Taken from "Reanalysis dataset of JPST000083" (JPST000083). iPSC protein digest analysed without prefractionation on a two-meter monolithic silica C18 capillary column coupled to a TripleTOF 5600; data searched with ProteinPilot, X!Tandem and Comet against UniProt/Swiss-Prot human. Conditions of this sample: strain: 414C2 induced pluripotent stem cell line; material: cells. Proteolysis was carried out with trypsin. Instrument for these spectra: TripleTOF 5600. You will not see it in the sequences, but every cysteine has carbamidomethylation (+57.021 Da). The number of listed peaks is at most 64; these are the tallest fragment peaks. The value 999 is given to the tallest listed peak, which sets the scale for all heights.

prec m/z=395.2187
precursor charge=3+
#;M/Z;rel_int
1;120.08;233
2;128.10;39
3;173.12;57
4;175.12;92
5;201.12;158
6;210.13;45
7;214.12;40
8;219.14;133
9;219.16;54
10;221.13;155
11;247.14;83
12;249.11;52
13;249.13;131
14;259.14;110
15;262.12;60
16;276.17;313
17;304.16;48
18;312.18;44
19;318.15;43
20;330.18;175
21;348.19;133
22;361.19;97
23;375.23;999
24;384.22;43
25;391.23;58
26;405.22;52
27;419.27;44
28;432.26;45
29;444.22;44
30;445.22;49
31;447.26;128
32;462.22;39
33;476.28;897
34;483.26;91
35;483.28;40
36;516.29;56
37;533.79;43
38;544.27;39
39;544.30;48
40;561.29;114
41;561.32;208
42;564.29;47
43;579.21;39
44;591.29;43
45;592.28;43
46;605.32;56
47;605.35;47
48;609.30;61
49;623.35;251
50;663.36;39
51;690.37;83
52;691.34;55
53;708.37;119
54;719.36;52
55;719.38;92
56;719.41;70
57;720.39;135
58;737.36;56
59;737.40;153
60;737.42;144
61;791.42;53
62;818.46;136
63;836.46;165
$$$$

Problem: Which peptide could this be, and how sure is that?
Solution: VTFVNFTVTR (0.99)

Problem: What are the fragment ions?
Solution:
| m/z | ion |
|---|---|
| 175.12 | y1 |
| 276.17 | y2 |
| 375.23 | y3 |
| 476.28 | y4 |
| 623.35 | y5 |
| 312.18 | y5 2+ |
| 737.40 | y6 |
| 836.46 | y7 |
| 201.12 | b2 |
| 348.19 | b3 |
| 447.26 | b4 |
| 561.29 | b5 |
| 708.37 | b6 |
| 259.14 | y2-NH3 |
| 719.38 | y6-H2O |
| 818.46 | y7-H2O |
| 483.26 | y8-H2O 2+ |
| 533.79 | y9-H2O 2+ |
| 330.18 | b3-H2O |
| 690.37 | b6-H2O |
| 691.34 | b6-NH3 |
| 791.42 | b7-H2O |
| 214.12 | VN internal |
| 221.13 | TF-CO internal |
| 247.14 | FV internal |
| 249.13 | TF internal |
| 262.12 | NF internal |
| 361.19 | FVN internal |
| 120.08 | F immonium |

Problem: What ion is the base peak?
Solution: mz=375.23; ion=y3; description=the last 3 residues (VTR), charge 1+

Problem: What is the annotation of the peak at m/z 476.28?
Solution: m/z 476.28 represents y4, namely the last 4 residues (TVTR), charge 1+.

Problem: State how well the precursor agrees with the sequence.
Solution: The expected m/z is 395.2205, making the error -4.6 ppm.